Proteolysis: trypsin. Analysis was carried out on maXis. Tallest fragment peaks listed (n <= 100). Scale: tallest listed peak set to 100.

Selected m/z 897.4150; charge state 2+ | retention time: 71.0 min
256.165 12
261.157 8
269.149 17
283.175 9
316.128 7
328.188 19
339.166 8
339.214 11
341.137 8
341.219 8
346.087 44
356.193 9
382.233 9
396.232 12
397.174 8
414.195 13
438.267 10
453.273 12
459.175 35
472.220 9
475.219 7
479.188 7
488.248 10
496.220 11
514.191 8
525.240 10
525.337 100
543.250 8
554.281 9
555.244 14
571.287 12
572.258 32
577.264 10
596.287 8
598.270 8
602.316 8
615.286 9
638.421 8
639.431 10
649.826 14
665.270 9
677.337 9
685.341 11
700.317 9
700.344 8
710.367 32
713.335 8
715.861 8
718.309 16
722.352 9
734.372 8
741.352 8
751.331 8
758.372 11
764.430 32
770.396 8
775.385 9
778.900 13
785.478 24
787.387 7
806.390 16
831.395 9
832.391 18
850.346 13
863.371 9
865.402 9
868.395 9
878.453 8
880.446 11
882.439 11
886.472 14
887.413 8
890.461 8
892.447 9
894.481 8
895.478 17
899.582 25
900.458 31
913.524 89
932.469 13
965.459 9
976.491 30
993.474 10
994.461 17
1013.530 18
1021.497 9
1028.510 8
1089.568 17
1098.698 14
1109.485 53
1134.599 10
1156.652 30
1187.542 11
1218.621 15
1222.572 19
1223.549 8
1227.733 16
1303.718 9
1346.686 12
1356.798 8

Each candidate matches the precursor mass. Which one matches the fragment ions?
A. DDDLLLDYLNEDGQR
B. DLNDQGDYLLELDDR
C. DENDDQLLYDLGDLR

Candidate A, DDDLLLDYLNEDGQR.

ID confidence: confident
Fragment ions:
* 1109.485 = y9
* 346.087 = b3
* 459.175 = b4
* 572.258 = b5
* 1222.572 = y10
* 994.461 = y8
* 718.309 = y6
* 555.244 = y9 2+
* 685.341 = b6
* 831.395 = y7
* 715.861 = y12-H2O 2+
* 475.219 = y4